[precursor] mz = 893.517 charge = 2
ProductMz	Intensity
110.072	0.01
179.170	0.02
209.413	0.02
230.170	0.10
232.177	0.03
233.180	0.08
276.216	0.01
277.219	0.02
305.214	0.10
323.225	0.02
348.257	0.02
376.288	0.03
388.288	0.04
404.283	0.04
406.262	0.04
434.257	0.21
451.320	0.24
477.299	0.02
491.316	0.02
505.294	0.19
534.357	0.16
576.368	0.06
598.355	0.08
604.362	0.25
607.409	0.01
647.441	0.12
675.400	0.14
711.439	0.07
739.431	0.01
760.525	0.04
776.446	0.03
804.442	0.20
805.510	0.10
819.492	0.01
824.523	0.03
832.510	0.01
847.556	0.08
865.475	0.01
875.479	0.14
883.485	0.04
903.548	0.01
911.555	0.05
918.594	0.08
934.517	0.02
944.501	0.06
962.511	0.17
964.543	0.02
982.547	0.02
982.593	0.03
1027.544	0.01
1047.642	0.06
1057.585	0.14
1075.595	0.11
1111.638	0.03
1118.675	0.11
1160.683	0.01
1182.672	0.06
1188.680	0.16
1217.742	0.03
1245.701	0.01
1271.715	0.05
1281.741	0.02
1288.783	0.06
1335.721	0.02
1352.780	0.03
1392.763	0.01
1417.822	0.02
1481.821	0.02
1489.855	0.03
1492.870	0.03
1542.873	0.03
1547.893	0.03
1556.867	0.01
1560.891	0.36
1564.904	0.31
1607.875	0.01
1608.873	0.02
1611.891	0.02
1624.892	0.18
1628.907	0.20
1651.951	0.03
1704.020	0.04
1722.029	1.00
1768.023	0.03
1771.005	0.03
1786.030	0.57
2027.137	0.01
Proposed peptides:
* [+304.2071]-EAVAEASLLM[+15.9949]K[+304.2071]: 99%
Modifications: a TMTpro tag on the N-terminus, oxidation on M10 and a TMTpro tag on K11
Molecular formula: C66[13C]14H138N14[15N]4O24S
Share of listed intensity explained: 56%
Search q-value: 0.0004
From protein: Microtubule-associated protein (MAP4, A0A9F5IVT9)
Neutral mass: 1785.019 Da
Order not shown by the fragments: none
Explained peaks: 451.320: y1, 598.355: y2, 711.439: y3, 824.523: y4, 911.555: y5, 982.593: y6, 1111.638: y7, 1182.672: y8, 1281.741: y9, 1352.780: y10, 434.257: b1, 505.294: b2, 604.362: b3, 675.400: b4, 804.442: b5, 875.479: b6, 962.511: b7, 1075.595: b8, 1188.680: b9, 1335.721: b10, 534.357: y2-CH4SO, 647.441: y3-CH4SO, 760.525: y4-CH4SO, 847.556: y5-CH4SO, 918.594: y6-CH4SO, 1047.642: y7-CH4SO, 1118.675: y8-CH4SO, 1217.742: y9-CH4SO, 1288.783: y10-CH4SO, 944.501: b7-H2O, 1057.585: b8-H2O, 1271.715: b10-CH4SO, 406.262: a1, 477.299: a2, 576.368: a3, 776.446: a5, 934.517: a7, 1160.683: a9, 1786.030: parent, 305.214: tag ion

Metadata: The sample was prepared from Python bivittatus. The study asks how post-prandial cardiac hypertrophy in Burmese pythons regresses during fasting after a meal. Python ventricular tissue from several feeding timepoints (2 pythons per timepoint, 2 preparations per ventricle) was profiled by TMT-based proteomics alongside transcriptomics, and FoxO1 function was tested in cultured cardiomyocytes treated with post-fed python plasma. Experimental condition: material: heart ventricle tissue; mixed: pooled feeding timepoints (TMT multiplex). The protein sample was treated with trypsin for digestion. MS/MS acquired on Q Exactive HF-X. Where isotope peaks gave a fragment's charge, it was converted to its singly charged m/z.